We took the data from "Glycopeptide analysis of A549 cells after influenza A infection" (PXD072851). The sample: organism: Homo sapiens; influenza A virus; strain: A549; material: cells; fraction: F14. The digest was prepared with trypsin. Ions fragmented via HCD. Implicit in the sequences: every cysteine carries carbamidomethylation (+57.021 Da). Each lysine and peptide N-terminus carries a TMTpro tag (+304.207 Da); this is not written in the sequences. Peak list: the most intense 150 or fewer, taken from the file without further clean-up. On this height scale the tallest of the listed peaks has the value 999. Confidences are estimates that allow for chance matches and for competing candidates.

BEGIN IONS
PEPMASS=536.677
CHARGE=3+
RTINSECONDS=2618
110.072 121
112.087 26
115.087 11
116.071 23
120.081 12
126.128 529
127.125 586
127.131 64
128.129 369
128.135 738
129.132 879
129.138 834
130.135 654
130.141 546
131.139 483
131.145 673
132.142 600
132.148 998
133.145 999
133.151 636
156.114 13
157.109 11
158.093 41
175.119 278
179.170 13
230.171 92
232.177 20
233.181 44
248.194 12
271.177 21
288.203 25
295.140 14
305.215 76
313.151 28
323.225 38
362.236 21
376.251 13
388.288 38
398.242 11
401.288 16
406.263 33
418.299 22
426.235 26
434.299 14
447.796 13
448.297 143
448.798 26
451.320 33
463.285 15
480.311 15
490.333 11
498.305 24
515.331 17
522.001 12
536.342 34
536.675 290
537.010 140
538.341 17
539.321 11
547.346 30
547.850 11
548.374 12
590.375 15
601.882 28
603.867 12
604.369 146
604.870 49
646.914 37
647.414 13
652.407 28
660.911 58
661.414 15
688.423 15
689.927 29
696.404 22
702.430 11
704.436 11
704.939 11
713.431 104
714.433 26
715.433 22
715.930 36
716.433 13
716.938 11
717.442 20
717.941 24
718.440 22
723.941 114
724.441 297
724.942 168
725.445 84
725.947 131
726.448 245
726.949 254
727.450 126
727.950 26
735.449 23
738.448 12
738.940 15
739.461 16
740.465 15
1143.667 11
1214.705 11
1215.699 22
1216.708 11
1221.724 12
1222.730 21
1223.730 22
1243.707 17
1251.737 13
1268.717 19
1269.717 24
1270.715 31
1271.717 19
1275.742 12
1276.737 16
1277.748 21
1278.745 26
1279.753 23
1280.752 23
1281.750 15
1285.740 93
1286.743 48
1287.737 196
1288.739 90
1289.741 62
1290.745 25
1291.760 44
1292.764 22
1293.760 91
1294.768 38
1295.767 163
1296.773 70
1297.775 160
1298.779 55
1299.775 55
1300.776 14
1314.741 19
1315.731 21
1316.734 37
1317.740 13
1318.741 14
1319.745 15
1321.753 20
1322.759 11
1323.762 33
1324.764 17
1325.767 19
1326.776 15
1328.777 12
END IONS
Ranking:
1) TGKPTNLLR (prob. 0.99)
Modifications: only the fixed ones | Elemental formula: C59[13C]14H128N16[15N]4O19 | Bond coverage: 7 of 8 | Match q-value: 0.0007 | Residues whose order the peaks leave open: P4-T5
Peak labels: y1 (175.119), y2 (288.203), y3 (401.288), y4 (515.331), y6 (713.431), y8++ (601.882), b1 (406.263), b2 (463.285), b3++ (448.297), b5++ (547.346), b6++ (604.369), b7++ (660.911), y1-H2O (157.109), y1-NH3 (158.093), y2-NH3 (271.177), y4-NH3 (498.305), y6-NH3 (696.404), b5-H2O++ (538.341), prec+++ (536.675), PTN-H2O internal (295.140), PTN internal (313.151), PTNL internal (426.235), PTNLL internal (539.321), immonium R-NH3 (112.087), tag ion (305.215), reporter ion (126.128), reporter ion (127.125), reporter ion (127.131), reporter ion (128.129), reporter ion (128.135), reporter ion (129.132), reporter ion (129.138), reporter ion (130.135), reporter ion (130.141), reporter ion (131.139), reporter ion (131.145), reporter ion (132.142), reporter ion (132.148), reporter ion (133.145), reporter ion (133.151), b3++ 13C (448.798), prec+++ 13C (537.010), b5++ 13C (547.850), b6++ 13C (604.870), b7++ 13C (661.414), y6 13C (714.433), y6 13C2 (715.433), y6 13C3 (716.433)